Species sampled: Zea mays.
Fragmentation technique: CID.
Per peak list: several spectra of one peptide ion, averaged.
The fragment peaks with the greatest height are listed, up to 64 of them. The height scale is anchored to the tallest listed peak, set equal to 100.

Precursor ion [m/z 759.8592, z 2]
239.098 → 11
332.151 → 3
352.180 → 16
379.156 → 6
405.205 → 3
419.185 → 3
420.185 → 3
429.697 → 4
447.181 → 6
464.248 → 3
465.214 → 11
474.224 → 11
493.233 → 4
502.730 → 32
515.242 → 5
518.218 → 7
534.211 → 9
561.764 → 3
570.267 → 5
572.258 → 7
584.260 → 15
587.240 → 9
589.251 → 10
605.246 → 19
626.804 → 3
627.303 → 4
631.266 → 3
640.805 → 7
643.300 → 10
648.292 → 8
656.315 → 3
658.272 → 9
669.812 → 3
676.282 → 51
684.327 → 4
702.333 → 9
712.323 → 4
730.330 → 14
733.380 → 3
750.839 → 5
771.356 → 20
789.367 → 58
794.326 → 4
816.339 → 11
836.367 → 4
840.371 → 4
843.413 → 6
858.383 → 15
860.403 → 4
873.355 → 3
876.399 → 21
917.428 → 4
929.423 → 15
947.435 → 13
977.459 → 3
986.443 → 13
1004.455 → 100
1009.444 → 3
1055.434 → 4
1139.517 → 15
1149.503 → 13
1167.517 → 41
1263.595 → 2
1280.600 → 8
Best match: SPFSDAALSAGYLGY
Confidence: 99%
Molecular formula: C70H99N15O23
Monoisotopic mass: 1517.7038 Da
Backbone bonds with an ion: 11 of 14
Stretches of unproven order: S1-F3, G14-Y15
Ions assigned: 1004.455 is b11; 789.367 is b8; 676.282 is b7; 1167.517 is b12; 876.399 is b9; 771.356 is b8-H2O; 605.246 is b6; 352.180 is y3; 929.423 is b10-H2O; 1139.517 is a12; 858.383 is b9-H2O; 730.330 is y7; 986.443 is b11-H2O; 1149.503 is b12-H2O; 947.435 is b10; 239.098 is y2; 589.251 is int(PFSDAA); 643.300 is y6; 658.272 is b7-H2O; 587.240 is b6-H2O; 534.211 is b5; 1280.600 is b13; 648.292 is a7; 518.218 is int(PFSDA); 572.258 is y5; 447.181 is int(PFSD); 379.156 is int(SAGY); 843.413 is y8; 515.242 is y4; 750.839 is p-H2O²⁺; 712.323 is y7-H2O; 332.151 is b3; 405.205 is int(AGYL); 419.185 is b4